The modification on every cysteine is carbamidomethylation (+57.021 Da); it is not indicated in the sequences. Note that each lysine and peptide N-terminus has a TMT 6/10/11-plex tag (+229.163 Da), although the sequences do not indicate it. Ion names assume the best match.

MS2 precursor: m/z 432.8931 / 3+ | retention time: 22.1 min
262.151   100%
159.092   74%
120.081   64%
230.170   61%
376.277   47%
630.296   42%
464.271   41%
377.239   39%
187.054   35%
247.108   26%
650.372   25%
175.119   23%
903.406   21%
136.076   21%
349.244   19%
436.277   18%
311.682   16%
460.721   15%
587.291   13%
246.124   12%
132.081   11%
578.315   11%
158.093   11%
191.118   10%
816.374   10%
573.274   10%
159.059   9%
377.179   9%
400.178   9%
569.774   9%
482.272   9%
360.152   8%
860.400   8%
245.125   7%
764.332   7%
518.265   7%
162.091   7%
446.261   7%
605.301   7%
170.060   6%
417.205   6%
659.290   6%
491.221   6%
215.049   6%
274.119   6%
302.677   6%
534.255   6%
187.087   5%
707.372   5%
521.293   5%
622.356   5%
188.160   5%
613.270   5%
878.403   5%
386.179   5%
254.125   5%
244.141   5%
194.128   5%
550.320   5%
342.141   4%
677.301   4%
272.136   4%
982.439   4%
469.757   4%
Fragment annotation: 262.15 (y2), 159.09 (W immonium), 120.08 (F immonium), 230.17 (intact tag), 630.30 (y6-NH3), 464.27 (b2), 377.24 (b1), 175.12 (y1), 903.41 (y8-NH3), 349.24 (a1), 436.28 (a2), 460.72 (y8(2+)), 246.12 (int(SW-CO)), 158.09 (y1-NH3), 816.37 (y7-NH3), 573.27 (y5-NH3), 377.18 (y3), 360.15 (y3-NH3), 245.13 (y2-NH3), 518.27 (b7(2+)), 446.26 (b2-H2O), 417.21 (y7(2+)), 274.12 (int(SW)), 707.37 (b4), 622.36 (a3), 386.18 (int(GGRD)), 244.14 (y2-H2O), 272.14 (int(RD))
Proposed sequence: FSWGGRDSR - 99%
Mods: only the fixed ones
Chemical formula: C54[13C]4H86N17[15N]O16
Calculated monoisotopic mass: 1295.6574 Da
Error: +0.1 ppm
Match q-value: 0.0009
From protein: Myelin basic protein (Mbp, A0A8L2QCS8)
Position in protein: 358-366
Residues the ladder does not order: W3-G4, G5-R6

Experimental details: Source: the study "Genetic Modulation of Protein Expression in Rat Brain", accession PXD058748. This sample is of Rattus norvegicus origin. Sample details: material: whole brain. The digestion used trypsin. Mass spectrometer: Orbitrap Fusion. Fragmentation method: HCD.